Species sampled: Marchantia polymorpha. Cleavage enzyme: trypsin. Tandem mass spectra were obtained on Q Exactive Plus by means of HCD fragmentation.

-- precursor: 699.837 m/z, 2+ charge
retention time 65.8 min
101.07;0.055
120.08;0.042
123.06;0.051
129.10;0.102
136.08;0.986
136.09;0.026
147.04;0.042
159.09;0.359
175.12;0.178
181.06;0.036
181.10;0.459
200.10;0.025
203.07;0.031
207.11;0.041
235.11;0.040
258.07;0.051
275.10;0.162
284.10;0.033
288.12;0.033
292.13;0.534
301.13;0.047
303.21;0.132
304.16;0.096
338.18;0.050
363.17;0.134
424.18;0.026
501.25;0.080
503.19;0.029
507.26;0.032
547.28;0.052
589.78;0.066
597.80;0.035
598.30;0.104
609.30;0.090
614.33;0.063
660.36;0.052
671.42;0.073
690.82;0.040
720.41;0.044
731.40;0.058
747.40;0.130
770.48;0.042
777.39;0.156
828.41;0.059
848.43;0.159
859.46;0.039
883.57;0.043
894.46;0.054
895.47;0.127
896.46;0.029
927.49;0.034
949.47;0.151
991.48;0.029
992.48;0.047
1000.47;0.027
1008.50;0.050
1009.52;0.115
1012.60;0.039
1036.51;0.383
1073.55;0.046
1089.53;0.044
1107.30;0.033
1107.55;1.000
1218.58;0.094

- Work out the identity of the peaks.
  - y9, 1107.55
- immonium Y, 136.08
- b2, 292.13
- y8, 1036.51
- y1, 175.12
- b2-NH3, 275.10
- y6, 848.43
- y5, 777.39
- y7, 949.47
- b3, 363.17
- y10-NH3, 1218.58
- y10-H2O²⁺, 609.30
- y3, 501.25
- y4, 614.33
- immonium Q, 101.07
- y2, 338.18
- y9-H2O, 1089.53
- internal-AY-CO, 207.11
- internal-AY, 235.11
- internal-QA, 200.10

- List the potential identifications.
  YQASTAYLYYR, probability 99%
Apparently also in the isolation window: KATNDNLAVVDVQALKDER (3+, m/z 700.37): y2 304.16, y4 547.28, y5 660.36, y6 731.40, b8 828.41, y7 859.46, b9 927.49, y9 1073.55